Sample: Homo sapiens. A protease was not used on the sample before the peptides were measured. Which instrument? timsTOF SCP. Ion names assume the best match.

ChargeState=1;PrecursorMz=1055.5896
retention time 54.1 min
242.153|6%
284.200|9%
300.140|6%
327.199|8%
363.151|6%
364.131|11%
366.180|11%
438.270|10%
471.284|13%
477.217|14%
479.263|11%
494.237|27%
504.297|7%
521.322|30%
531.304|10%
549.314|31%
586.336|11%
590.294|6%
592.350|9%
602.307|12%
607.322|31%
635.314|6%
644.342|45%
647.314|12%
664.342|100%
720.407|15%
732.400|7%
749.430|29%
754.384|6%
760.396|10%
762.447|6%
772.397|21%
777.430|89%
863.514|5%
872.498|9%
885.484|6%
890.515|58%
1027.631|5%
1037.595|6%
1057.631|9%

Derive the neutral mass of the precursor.
1054.582 Da, the result of (m/z minus 1.00728) times 1.

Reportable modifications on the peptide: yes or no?
No modification to report.

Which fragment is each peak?
IQ internal 242.153, b3 284.200, HDL internal 366.180, HDLI internal 479.263, IQHD internal 494.237, a5 521.322, b5-H2O 531.304, b5 549.314, y5 644.342, b6-NH3 647.314, b6 664.342, a7 749.430, y6-H2O 754.384, b7-NH3 760.396, y6 772.397, b7 777.430, b8-H2O 872.498, y7 885.484, b8 890.515, parent-H2O 1037.595

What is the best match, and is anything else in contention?
GIIQHDLIF (99%)

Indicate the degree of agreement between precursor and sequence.
The expected m/z is 1055.5884, making the error +1.1 ppm.

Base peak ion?
m/z 664.342 represents b6, namely the first 6 residues (GIIQHD), charge 1+.

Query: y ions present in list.
y5, y6 and y7.